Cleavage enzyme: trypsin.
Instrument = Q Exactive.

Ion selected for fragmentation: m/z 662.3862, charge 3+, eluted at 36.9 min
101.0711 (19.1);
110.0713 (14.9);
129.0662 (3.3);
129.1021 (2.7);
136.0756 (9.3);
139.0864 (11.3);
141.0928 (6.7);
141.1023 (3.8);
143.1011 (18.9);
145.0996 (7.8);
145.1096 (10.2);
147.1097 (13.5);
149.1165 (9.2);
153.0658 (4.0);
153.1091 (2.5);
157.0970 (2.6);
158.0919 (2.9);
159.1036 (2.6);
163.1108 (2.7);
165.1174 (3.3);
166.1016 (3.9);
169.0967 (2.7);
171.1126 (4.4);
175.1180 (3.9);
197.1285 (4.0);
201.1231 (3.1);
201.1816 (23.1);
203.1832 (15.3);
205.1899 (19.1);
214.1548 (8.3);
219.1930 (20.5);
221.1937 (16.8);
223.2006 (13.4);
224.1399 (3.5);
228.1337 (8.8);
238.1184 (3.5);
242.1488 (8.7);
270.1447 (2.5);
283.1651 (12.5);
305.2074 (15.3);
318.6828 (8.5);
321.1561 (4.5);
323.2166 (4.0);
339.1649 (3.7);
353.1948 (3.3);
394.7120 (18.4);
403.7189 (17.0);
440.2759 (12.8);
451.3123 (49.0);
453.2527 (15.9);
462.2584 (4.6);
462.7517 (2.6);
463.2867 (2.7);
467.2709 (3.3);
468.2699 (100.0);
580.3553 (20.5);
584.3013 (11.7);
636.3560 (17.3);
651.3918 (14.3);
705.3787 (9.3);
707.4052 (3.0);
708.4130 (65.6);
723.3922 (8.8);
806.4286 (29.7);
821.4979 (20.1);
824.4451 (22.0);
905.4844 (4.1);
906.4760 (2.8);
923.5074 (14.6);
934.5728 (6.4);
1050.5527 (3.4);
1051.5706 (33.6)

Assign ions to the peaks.
451.3123 y1 +K[+304.2054]
580.3553 y2 +E
651.3918 y3 +A
708.4130 y4 +G
821.4979 y5 +L
934.5728 y6 +I
468.2699 b1 +[+304.2054]-Y
636.3560 b3 +PA
723.3922 b4 +S
824.4451 b5 +T
923.5074 b6 +V
1051.5706 b7 +Q
705.3787 b4-H2O
806.4286 b5-H2O
905.4844 b6-H2O
440.2759 a1
129.0662 internal-GA
141.1023 internal-PA-CO
169.0967 internal-PA
171.1126 internal-LG
201.1231 internal-TV
214.1548 internal-QI-CO
228.1337 internal-VQ
242.1488 internal-QI
584.3013 internal-PASTVQ
101.0711 Q immonium
136.0756 Y immonium
305.2074 intact tag

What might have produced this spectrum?
#1 [+304.2054]-YPASTVQILGAEK[+304.2054] (99%)

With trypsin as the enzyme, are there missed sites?
It has none.

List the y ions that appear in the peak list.
y1, y2, y3, y4, y5 and y6.

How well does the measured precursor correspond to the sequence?
By calculation the m/z is 662.3891, which means an error of -4.4 ppm.

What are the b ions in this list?
b1, b3, b4, b5, b6 and b7.